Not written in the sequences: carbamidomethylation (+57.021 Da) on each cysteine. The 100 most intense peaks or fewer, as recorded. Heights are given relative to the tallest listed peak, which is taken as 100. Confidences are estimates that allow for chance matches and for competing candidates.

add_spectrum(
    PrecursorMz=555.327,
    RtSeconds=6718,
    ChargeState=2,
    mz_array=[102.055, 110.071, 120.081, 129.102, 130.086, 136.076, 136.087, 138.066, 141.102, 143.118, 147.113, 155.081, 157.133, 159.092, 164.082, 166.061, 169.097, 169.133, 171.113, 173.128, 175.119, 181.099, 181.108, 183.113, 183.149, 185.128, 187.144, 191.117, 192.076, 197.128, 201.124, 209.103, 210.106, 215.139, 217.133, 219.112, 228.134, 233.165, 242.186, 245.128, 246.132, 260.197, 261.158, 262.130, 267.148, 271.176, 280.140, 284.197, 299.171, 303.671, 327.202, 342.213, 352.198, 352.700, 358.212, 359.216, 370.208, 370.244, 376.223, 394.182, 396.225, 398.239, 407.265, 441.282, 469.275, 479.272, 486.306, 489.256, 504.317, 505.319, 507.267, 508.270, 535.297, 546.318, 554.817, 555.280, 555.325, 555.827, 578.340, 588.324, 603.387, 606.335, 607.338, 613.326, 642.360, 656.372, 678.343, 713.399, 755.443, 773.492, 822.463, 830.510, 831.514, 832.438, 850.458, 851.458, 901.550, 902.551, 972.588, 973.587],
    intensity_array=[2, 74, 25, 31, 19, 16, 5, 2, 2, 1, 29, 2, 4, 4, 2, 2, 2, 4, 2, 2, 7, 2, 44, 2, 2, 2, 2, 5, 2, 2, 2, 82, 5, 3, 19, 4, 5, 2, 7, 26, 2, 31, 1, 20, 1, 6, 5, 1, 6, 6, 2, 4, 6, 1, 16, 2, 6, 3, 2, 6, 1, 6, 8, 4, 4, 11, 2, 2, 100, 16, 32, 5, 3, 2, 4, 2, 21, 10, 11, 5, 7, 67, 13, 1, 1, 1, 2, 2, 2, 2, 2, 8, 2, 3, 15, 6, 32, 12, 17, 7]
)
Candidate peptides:
1. HAAGGIVPFLK (high)
PTMs: none | Molecular formula: C53H84N14O12 | Calculated monoisotopic mass: 1108.6393 Da | Share of listed intensity explained: 87% | Neutral mass: 1108.639 Da | Order taken from the database: none
Fragment matches:
- 110.071: imm H
- 120.081: imm F
- 129.102: y1-18
- 130.086: y1-17
- 143.118: internal GI-28
- 147.113: y1
- 169.133: internal VP-28
- 171.113: internal GI
- 181.108: a2
- 197.128: internal VP
- 209.103: b2
- 210.106: b2 iso1
- 217.133: internal PF-28
- 228.134: internal GGI
- 233.165: internal FL-28
- 242.186: y2-18
- 245.128: internal PF
- 246.132: internal PF iso1
- 260.197: y2
- 261.158: internal FL
- 262.130: b3-18
- 280.140: b3
- 299.171: internal AGGI
- 303.671: b7^2
- 327.202: internal GGIV
- 352.198: b8^2
- 352.700: b8^2 iso1
- 358.212: internal PFL
- 359.216: internal PFL iso1
- 394.182: b5
- 407.265: y3
- 479.272: a6
- 486.306: y4-18
- 489.256: b6-18
- 504.317: y4
- 505.319: y4 iso1
- 507.267: b6
- 508.270: b6 iso1
- 546.318: precursor-18^2
- 555.325: precursor^2
- 555.827: precursor^2 iso1
- 578.340: a7
- 588.324: b7-18
- 603.387: y5
- 606.335: b7
- 607.338: b7 iso1
- 773.492: y7
- 822.463: a9
- 830.510: y8
- 831.514: y8 iso1
- 832.438: b9-18
- 850.458: b9
- 851.458: b9 iso1
- 901.550: y9
- 902.551: y9 iso1
- 972.588: y10
- 973.587: y10 iso1

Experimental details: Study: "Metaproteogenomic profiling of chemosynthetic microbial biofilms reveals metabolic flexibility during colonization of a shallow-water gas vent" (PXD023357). The sample: organism: microbial mat metagenome (Epsilon- and Gammaproteobacteria); material: filamentous microbial biofilm; setting: shallow-water marine gas vent, about 3 m depth; extract: total protein, Laemmli buffer and urea, in-gel trypsin digest; method: label-free nanoLC-MS/MS, C18, Q Exactive HF, data-dependent acquisition. The peptides come from proteins digested with trypsin.